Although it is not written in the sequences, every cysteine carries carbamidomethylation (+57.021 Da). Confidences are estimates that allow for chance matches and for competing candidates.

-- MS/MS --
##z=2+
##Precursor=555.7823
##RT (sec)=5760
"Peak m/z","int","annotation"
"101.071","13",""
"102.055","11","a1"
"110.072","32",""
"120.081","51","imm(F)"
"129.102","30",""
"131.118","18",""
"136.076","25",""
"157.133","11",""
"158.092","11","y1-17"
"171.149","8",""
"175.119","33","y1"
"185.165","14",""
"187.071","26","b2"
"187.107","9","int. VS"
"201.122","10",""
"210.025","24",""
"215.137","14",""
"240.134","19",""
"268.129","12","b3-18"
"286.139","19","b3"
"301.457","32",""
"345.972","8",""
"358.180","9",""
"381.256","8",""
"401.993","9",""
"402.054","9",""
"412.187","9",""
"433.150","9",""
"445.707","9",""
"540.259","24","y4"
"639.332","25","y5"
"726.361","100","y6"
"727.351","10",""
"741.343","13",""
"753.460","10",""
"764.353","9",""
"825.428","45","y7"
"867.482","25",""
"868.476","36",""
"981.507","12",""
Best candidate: EGVVSVMSFR
Probability correct: 99%
Other contenders: none
PTMs: none | Theoretical neutral mass: 1109.5539 Da | Mass error: -3.5 ppm | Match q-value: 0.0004 | Precursor neutral mass: 1109.550 Da

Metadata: Derived from Sus scrofa domesticus. Proteolysis was carried out with trypsin. Measured on Q Exactive HF (HCD).